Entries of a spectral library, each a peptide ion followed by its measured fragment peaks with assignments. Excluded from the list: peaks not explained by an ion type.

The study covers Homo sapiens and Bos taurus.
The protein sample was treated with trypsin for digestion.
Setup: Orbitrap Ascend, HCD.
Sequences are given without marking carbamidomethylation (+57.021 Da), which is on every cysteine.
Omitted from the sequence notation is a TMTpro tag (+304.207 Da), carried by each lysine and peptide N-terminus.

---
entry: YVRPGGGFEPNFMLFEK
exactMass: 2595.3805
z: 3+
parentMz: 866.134
m_z: [451.315, 727.423, 878.941, 580.355, 813.428, 634.335, 935.478, 840.495, 305.213, 860.428, 549.335, 1267.660, 739.893, 1074.036, 1009.514, 971.548, 879.930, 1009.007, 212.101, 1073.528, 1239.667]
ab: [100, 63, 48, 45, 41, 40, 38, 33, 32, 29, 23, 22, 21, 20, 19, 18, 18, 13, 11, 11, 10]
ann: ["y1+", "y3+", "b13++", "y2+", "b12++", "b9++", "b14++", "y4+", "tag ion", "y12++", "b2-H2O+", "b9+", "b11++", "b16++ 13C", "b15++ 13C", "y5+", "y13-H2O++", "b15++", "int(PGG)", "b16++", "a9+"]
Conf.: 90%

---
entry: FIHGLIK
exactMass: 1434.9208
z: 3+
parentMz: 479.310
m_z: [380.223, 565.364, 451.315, 564.397, 452.280, 351.714, 734.501, 436.768, 677.485, 436.287, 305.211, 424.286, 537.366, 702.415, 872.522, 759.443, 473.305, 493.302, 871.557, 985.594, 308.170]
ab: [100, 98, 70, 60, 58, 51, 47, 34, 16, 13, 12, 11, 8, 7, 7, 6, 5, 5, 4, 3, 3]
ann: ["b4++", "b2+", "y1+", "y2+", "b1+", "b3++", "y4+", "b5++", "y3+", "y5++", "tag ion", "a1+", "a2+", "b3+", "b5+", "b4+", "prec-H2O+++", "b6++", "y5+", "b6+", "int(IHG)"]
Conf.: 99%

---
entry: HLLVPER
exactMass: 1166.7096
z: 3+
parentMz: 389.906
m_z: [442.268, 401.210, 175.117, 500.277, 305.211, 613.357, 555.356, 221.637, 278.179, 414.276, 384.180, 726.440, 201.108, 158.091, 334.717, 227.101, 199.105, 668.433, 304.154]
ab: [100, 63, 63, 42, 33, 33, 31, 29, 23, 22, 19, 12, 9, 8, 7, 6, 5, 5, 5]
ann: ["b1+", "y3+", "y1+", "y4+", "tag ion", "y5+", "b2+", "b1++", "b2++", "a1+", "y3-NH3+", "y6+", "y3++", "y1-NH3+", "b3++", "int(PE)", "int(PE-CO)", "b3+", "y2+"]
Conf.: 90%

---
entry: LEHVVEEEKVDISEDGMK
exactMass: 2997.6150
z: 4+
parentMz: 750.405
m_z: [639.361, 342.698, 567.982, 451.316, 970.472, 1108.562, 547.335, 684.401, 392.235, 754.402, 441.766, 1198.582, 506.287, 601.009, 745.896, 865.466, 635.327, 570.800]
ab: [100, 91, 49, 40, 36, 32, 29, 29, 24, 24, 22, 20, 18, 18, 16, 14, 13, 8]
ann: ["b11+++", "b3++", "b9+++", "y1+", "y6+", "y14++", "b2+", "b3+", "b4++", "y4+", "b5++", "y8+", "b6++", "b10+++", "prec-H2O++++", "y10++", "b8++", "b7++"]
Conf.: 99%